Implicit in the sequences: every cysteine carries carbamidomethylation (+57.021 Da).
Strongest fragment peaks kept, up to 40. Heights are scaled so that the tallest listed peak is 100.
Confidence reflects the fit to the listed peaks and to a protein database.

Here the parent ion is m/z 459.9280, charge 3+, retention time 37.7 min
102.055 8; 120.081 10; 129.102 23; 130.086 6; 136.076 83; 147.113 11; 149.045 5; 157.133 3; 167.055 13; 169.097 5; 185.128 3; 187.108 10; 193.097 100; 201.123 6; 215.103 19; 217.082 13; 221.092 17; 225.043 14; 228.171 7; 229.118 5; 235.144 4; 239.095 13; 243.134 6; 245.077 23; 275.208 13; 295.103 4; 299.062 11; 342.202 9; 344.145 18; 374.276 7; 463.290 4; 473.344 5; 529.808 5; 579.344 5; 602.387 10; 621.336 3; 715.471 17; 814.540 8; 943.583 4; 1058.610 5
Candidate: GYVDEVLEVVKK
Estimated probability: 99%
Molecular formula: C63H104N14O20 | Calculated mass: 1376.7551 Da | Mass error: +5.1 ppm | Explained intensity: 83% | Bonds covered: 10 of 11 | Observed mass: 1376.762 Da | Order taken from the database: G1-Y2
What each peak is:
102.055 8 imm. E; 120.081 10 n/a; 129.102 23 y1-H2O; 130.086 6 y1-NH3; 136.076 83 imm. Y; 147.113 11 y1; 149.045 5 n/a; 157.133 3 n/a; 167.055 13 n/a; 169.097 5 n/a; 185.128 3 n/a; 187.108 10 internal-VD-CO; 193.097 100 a2; 201.123 6 internal-EV-CO; 215.103 19 internal-VD; 217.082 13 internal-DE-CO; 221.092 17 b2; 225.043 14 n/a; 228.171 7 internal-VK; 229.118 5 internal-EV; 235.144 4 n/a; 239.095 13 n/a; 243.134 6 internal-LE; 245.077 23 internal-DE; 275.208 13 y2; 295.103 4 n/a; 299.062 11 n/a; 342.202 9 internal-EVL; 344.145 18 internal-VDE; 374.276 7 y3; 463.290 4 y8-H2O 2+; 473.344 5 y4; 529.808 5 y9 2+; 579.344 5 y10 2+; 602.387 10 y5; 621.336 3 n/a; 715.471 17 y6; 814.540 8 y7; 943.583 4 y8; 1058.610 5 y9

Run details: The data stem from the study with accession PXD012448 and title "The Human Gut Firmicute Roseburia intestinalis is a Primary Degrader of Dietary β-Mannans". The sample was taken from Roseburia intestinalis L1-82. Sample conditions: strain: L1-82; genome: PRJNA30005; medium: YCFA with 0.5% acetylated galactoglucomannan; time: mid-exponential phase. The sample was digested using trypsin. Fragmentation: HCD; instrument: Q Exactive.